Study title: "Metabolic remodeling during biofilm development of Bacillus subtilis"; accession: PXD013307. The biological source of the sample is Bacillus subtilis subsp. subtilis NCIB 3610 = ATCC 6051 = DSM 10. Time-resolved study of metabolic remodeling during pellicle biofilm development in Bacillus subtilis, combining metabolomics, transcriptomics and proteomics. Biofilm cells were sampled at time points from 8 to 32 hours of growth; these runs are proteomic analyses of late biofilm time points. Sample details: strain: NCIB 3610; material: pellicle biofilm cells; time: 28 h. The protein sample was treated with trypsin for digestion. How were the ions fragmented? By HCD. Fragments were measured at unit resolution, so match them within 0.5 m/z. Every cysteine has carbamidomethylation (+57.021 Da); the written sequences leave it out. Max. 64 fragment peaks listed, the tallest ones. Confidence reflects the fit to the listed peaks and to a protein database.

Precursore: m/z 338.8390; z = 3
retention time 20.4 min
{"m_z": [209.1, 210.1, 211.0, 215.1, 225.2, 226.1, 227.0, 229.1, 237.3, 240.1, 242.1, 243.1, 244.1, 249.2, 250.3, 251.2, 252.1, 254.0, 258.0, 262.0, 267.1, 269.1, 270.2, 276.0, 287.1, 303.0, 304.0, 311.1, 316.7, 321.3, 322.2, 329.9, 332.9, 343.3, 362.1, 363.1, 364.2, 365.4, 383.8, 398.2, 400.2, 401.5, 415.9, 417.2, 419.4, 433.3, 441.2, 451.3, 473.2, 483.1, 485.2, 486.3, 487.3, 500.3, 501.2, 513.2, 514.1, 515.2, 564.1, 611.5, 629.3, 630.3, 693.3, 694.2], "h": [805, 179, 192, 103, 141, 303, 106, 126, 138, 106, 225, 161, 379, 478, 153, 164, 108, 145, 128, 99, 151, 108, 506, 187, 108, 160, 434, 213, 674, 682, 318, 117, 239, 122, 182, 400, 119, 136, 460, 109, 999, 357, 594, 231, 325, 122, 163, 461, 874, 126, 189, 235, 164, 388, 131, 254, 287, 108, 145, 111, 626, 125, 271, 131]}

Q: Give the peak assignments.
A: y_2 = 304.0, y_3 = 417.2, y_3++ = 209.1, y_5 = 693.3, y_6++ = 415.9, y_7++ = 451.3, b_4++ = 226.1, y_2-NH3 = 287.1, y_5 iso1 = 694.2

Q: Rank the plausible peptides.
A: IAHEM[Oxidation]IER (confidence 99%)

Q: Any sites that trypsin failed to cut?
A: Zero missed sites.

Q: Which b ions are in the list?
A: b4.